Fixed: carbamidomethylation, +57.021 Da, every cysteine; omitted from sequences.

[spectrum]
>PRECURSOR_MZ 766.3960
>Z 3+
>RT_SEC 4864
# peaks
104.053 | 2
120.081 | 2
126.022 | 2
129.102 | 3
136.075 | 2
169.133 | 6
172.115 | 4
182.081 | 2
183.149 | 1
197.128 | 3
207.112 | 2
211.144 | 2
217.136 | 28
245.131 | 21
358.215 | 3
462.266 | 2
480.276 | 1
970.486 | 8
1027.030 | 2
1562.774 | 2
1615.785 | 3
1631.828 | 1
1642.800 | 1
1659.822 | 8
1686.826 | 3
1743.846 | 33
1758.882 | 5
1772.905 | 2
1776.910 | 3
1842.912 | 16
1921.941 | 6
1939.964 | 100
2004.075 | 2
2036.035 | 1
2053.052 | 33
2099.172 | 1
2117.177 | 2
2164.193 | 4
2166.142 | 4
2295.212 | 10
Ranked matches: {"MILPVGASSFREAMRIGAEVY": "good, 90%"}
Modified residues: none
Elemental formula: C102H165N27O29S2
Mass error: -2.0 ppm
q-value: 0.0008
Precursor neutral mass: 2296.166 Da
Order taken from the database: S8-V20
Fragment ions:
182.081 → y1
1615.785 → y14
1686.826 → y15
1743.846 → y16
1842.912 → y17
1939.964 → y18
970.486 → y18²⁺
2053.052 → y19
1027.030 → y19²⁺
2166.142 → y20
245.131 → b2
358.215 → b3
1921.941 → y18-H2O
2036.035 → y19-NH3
217.136 → a2
169.133 → PV-CO internal
183.149 → LP-CO internal
197.128 → PV internal
211.144 → LP internal
104.053 → imm M
120.081 → imm F
136.075 → imm Y

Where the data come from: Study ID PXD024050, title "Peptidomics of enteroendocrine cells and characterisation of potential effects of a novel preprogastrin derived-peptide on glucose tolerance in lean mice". The biological material was derived from Mus musculus. Peptides analyzed as is, no protease digest. Data acquired on Q Exactive.